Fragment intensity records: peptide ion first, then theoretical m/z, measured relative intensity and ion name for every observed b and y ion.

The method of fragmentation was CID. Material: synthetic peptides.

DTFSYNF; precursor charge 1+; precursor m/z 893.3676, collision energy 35
280.129 6 y2
364.150 4 b3
443.193 23 y3
451.182 16 b4
530.225 15 y4
614.246 43 b5
677.293 28 y5
728.289 100 b6
778.341 4 y6

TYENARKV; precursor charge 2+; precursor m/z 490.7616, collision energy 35
237.163 56 y4^2
246.181 2 y2
265.118 16 b2
358.706 9 y6^2
368.175 100 b6^2
394.161 5 b3
402.282 4 y3
432.222 26 b7^2
440.238 12 y7^2
473.319 14 y4
579.241 1 b5
587.362 23 y5
716.405 47 y6
735.342 10 b6
863.437 1 b7

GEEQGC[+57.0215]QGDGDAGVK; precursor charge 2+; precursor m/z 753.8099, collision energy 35
246.181 3 y2
303.203 17 y3
316.114 7 b3
374.240 35 y4
444.173 8 b4
489.267 5 y5
501.194 8 b5
503.717 2 y10^2
532.227 8 y11^2
546.288 41 y6
596.257 49 y12^2
660.778 42 y13^2
661.315 51 y7
718.337 99 y8
725.299 3 y14^2
789.283 34 b7
846.395 48 y9
961.332 26 b9
1006.426 30 y10
1063.447 100 y11
1133.380 26 b11
1191.506 8 y12
1204.417 11 b12
1261.439 4 b13
1320.548 2 y13
1360.507 18 b14

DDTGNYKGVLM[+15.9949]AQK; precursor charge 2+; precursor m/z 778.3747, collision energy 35
346.208 5 y3
493.244 5 y4
503.173 3 b5
584.313 3 y10^2
606.328 10 y5
612.824 6 y11^2
641.293 3 b12^2
663.348 100 y12^2
666.237 10 b6
705.396 4 y6
720.861 30 y13^2
762.418 30 y7
851.353 1 b8
890.513 14 y8
950.421 9 b9
1053.576 8 y9
1063.505 6 b10
1210.541 3 b11
1281.578 3 b12
1409.637 4 b13

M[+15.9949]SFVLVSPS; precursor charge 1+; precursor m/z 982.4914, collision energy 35
382.143 3 b3
389.203 1 y4
481.212 5 b4
502.287 5 y5
594.296 19 b5
601.356 5 y6
693.364 77 b6
748.424 2 y7
780.396 100 b7
835.456 1 y8
877.449 7 b8

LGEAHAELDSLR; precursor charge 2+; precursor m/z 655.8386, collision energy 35
288.203 4 y2
300.155 6 b3
354.669 4 b7^2
366.698 4 y6^2
371.193 8 b4
375.235 39 y3
411.211 8 b8^2
468.725 2 b9^2
470.746 43 y8^2
490.262 18 y4
506.265 31 y9^2
508.251 37 b5
512.241 2 b10^2
570.786 20 y10^2
579.289 25 b6
599.297 33 y11^2
603.346 31 y5
708.331 18 b7
732.389 41 y6
803.426 100 y7
821.415 12 b8
936.442 31 b9
940.485 47 y8
1011.522 10 y9
1023.474 4 b10
1136.558 10 b11

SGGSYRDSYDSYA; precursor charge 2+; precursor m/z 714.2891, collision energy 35
253.118 11 y2
340.150 4 y3
452.178 1 b5
455.177 4 y4
487.204 4 b9^2
488.704 13 y8^2
544.718 6 b10^2
570.236 9 y9^2
588.234 13 b11^2
608.279 10 b6
613.752 3 y10^2
618.241 5 y5
669.765 100 b12^2
670.773 5 y12^2
705.273 51 y6
723.306 5 b7
810.338 7 b8
820.300 2 y7
973.401 23 b9
976.401 3 y8
1088.428 24 b10
1139.464 3 y9
1175.460 44 b11

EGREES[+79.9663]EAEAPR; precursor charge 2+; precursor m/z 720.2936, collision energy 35
272.172 47 y2
343.172 100 b3
472.215 23 b4
543.289 36 y5
584.711 3 b10^2
601.258 20 b5
627.262 14 y10^2
633.238 2 b11^2
655.772 29 y11^2
768.256 2 b6
839.329 17 y7
897.299 2 b7
968.336 6 b8
1097.378 20 b9
1168.415 18 b10
1265.468 1 b11